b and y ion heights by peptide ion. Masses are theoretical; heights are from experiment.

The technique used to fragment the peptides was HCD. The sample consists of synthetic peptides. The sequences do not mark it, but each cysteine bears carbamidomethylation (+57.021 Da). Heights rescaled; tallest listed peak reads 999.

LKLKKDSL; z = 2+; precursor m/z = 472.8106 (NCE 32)
132.102 60 y1
219.134 80 y2
242.186 310 b2
352.221 30 y6^2
355.270 80 b3
363.747 30 b6^2
407.263 140 b7^2
416.269 749 y7^2
462.256 330 y4
483.365 20 b4
590.351 390 y5
611.460 30 b5
703.435 999 y6
726.487 50 b6
813.519 70 b7
831.530 280 y7

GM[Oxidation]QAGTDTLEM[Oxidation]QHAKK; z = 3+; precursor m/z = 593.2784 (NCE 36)
147.113 480 y1
205.064 999 b2
275.208 519 y2
333.123 500 b3
346.245 509 y3
404.160 170 b4
444.224 80 y7^2
483.304 450 y4
500.766 190 y8^2
551.290 490 y9^2
608.803 230 y10^2
611.362 250 y5
659.327 240 y11^2
687.838 789 y12^2
723.356 500 y13^2
758.398 519 y6
787.386 80 y14^2
887.440 859 y7
1000.524 400 y8
1101.572 290 y9

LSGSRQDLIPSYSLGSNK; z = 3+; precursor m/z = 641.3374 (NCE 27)
201.123 30 b2
348.188 10 y3
372.685 70 b7^2
405.209 50 y4
429.227 160 b8^2
476.740 999 y9^2
485.769 40 b9^2
518.293 40 y5
533.282 10 y10^2
605.325 80 y6
629.337 10 b6
744.363 160 b7
768.389 100 y7
855.421 140 y8
857.448 639 b8
861.444 40 y16^2
904.961 50 y17^2
952.473 929 y9
970.532 669 b9

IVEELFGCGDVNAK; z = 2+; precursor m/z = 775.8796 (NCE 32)
147.113 100 y1
213.160 929 b2
218.150 140 y2
332.193 500 y3
342.202 380 b3
382.174 30 y7^2
431.261 380 y4
471.245 609 b4
484.219 60 y9^2
540.761 20 y10^2
546.288 80 y5
584.329 80 b5
603.310 290 y6
763.340 210 y7
820.362 999 y8
967.430 809 y9
1080.514 280 y10
1209.557 160 y11
1338.599 230 y12
1437.668 30 y13

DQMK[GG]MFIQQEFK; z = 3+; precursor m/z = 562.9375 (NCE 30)
147.113 170 y1
244.093 839 b2
294.181 300 y2
309.139 20 b4^2
340.174 40 y5^2
375.133 90 b3
396.716 90 y6^2
423.224 120 y3
448.194 40 b6^2
470.250 20 y7^2
535.771 20 y8^2
551.282 420 y4
617.271 130 b4
656.840 300 y9^2
679.341 999 y5
722.360 400 y10^2
748.312 170 b5
792.425 679 y6
895.380 220 b6
939.493 460 y7
1008.464 40 b7
1070.534 310 y8

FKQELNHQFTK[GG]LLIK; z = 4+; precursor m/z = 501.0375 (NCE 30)
147.113 999 y1
187.144 20 y3^2
243.686 50 y4^2
260.197 699 y2
267.140 30 b4^2
276.171 410 b2
323.682 40 b5^2
342.510 30 b8^3
364.755 20 y5^2
373.281 569 y3
404.229 130 b3
415.279 30 y6^2
425.216 20 b10^3
449.233 80 b7^2
486.365 719 y4
490.293 30 y11^3
505.928 50 b11^3
513.262 330 b8^2
533.272 120 b4
543.623 80 b12^3
575.993 50 y13^3
586.796 250 b9^2
618.691 110 y14^3
621.372 110 y9^2
637.320 340 b10^2
678.393 100 y10^2
728.503 170 y5
734.935 50 y11^2
758.389 200 b11^2
760.399 60 b6
799.457 50 y12^2
814.931 170 b12^2
829.551 60 y6
871.473 60 b13^2
897.458 80 b7

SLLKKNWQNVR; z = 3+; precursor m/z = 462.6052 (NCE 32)
175.119 310 y1
201.123 380 b2
274.187 80 y2
388.230 390 y3
472.757 460 y7^2
516.289 360 y4
536.804 869 y8^2
570.397 20 b5
593.346 999 y9^2
649.888 80 y10^2
702.368 310 y5
816.411 619 y6
944.506 440 y7
1072.601 40 y8

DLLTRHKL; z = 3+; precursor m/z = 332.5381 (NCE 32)
132.102 388 y1
260.197 209 y2
327.706 388 y5^2
384.248 597 y6^2
397.256 134 y3
440.790 149 y7^2
553.357 164 y4
654.405 999 y5
767.489 164 y6

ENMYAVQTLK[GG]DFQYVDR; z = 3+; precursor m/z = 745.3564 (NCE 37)
175.119 599 y1
244.093 729 b2
290.146 250 y2
375.133 120 b3
389.214 260 y3
538.197 20 b4
552.278 589 y4
592.788 100 y8^2
609.234 30 b5
649.330 40 y9^2
680.336 340 y5
699.854 20 y10^2
827.405 769 y6
942.432 999 y7
1184.569 509 y8
1297.654 260 y9
1398.701 350 y10
1526.760 120 y11